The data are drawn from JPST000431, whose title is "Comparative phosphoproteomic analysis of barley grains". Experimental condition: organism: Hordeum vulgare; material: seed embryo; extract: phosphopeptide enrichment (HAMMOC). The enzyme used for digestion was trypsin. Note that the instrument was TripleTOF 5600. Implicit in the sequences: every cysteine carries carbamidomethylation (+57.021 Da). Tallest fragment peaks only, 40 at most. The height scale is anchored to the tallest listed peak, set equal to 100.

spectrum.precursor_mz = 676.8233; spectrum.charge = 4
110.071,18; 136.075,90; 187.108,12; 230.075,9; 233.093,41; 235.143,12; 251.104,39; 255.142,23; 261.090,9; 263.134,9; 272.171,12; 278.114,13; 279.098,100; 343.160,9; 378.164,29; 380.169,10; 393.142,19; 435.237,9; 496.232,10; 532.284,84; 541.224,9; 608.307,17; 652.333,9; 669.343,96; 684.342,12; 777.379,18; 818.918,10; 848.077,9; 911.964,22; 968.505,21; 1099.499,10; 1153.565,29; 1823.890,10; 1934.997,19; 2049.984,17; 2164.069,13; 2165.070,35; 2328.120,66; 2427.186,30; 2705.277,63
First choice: YDVYNDLGEGRPILGGNSDHPYPR, 90%
Error: -1.3 ppm; Explained intensity: 59%; Precursor neutral mass: 2703.264 Da; Residues the ladder does not order: Y1-D2, L7-L14, G15-D19, P23-R24
Labelled peaks:
110.071,18 (immonium H); 136.075,90 (immonium Y); 187.108,12 (unassigned); 230.075,9 (internal-ND); 233.093,41 (unassigned); 235.143,12 (unassigned); 251.104,39 (a2); 255.142,23 (y2-NH3); 261.090,9 (b2-H2O); 263.134,9 (unassigned); 272.171,12 (y2); 278.114,13 (internal-YN); 279.098,100 (b2); 343.160,9 (internal-NDL); 378.164,29 (b3); 380.169,10 (unassigned); 393.142,19 (internal-YND); 435.237,9 (y3); 496.232,10 (unassigned); 532.284,84 (y4); 541.224,9 (b4); 608.307,17 (unassigned); 652.333,9 (y5-NH3); 669.343,96 (y5); 684.342,12 (unassigned); 777.379,18 (unassigned); 818.918,10 (unassigned); 848.077,9 (unassigned); 911.964,22 (unassigned); 968.505,21 (unassigned); 1099.499,10 (y10); 1153.565,29 (unassigned); 1823.890,10 (unassigned); 1934.997,19 (y18); 2049.984,17 (y19); 2164.069,13 (y20); 2165.070,35 (unassigned); 2328.120,66 (unassigned); 2427.186,30 (unassigned); 2705.277,63 (unassigned)